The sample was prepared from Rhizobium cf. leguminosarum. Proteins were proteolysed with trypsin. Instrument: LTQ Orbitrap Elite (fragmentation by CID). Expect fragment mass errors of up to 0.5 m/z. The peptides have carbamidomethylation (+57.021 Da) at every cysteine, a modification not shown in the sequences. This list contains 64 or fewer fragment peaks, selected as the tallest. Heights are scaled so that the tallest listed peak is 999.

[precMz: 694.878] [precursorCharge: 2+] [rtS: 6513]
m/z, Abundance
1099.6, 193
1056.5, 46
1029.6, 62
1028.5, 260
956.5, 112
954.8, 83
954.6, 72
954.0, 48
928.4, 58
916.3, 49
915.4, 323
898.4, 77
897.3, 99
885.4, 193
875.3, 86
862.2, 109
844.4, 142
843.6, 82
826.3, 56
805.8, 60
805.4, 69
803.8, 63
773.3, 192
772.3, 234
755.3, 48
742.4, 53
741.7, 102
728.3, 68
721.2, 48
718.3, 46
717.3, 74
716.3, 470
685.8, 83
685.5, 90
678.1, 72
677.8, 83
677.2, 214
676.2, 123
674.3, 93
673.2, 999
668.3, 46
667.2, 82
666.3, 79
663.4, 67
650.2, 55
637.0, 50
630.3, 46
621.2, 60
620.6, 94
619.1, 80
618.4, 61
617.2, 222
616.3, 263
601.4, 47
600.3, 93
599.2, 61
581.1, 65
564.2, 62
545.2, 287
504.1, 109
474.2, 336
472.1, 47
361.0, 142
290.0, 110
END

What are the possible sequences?
GDFLALVGAAIADR (prob. 0.99)

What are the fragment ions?
290.0 = y2, 361.0 = y3, 474.2 = y4, 504.1 = b5, 545.2 = y5, 616.3 = y6, 617.2 = b6, 618.4 = b6 M+1, 666.3 = y13^2+, 673.2 = y7, 674.3 = y7 M+1, 685.8 = precursor-H2O^2+, 716.3 = b7, 717.3 = b7 M+1, 772.3 = y8, 773.3 = b8, 826.3 = b9-H2O, 844.4 = b9, 885.4 = y9, 897.3 = b10-H2O, 915.4 = b10, 916.3 = b10 M+1, 956.5 = y10, 1028.5 = b11, 1029.6 = b11 M+1, 1099.6 = b12

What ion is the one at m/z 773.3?
Assignment for m/z 773.3: b8, i.e. the first 8 residues (GDFLALVG), charge 1+.

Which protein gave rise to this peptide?
Magnesium transporter MgtE (A4A59_30310, A0A154IB80, Rhizobium leguminosarum), residues 30 to 43; the same sequence is also encoded elsewhere (other genes: 5).

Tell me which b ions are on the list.
b5, b6, b7, b8, b9, b10, b11 and b12.

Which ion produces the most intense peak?
m/z 673.2 is identified as y7, representing the last 7 residues (GAAIADR), charge 1+.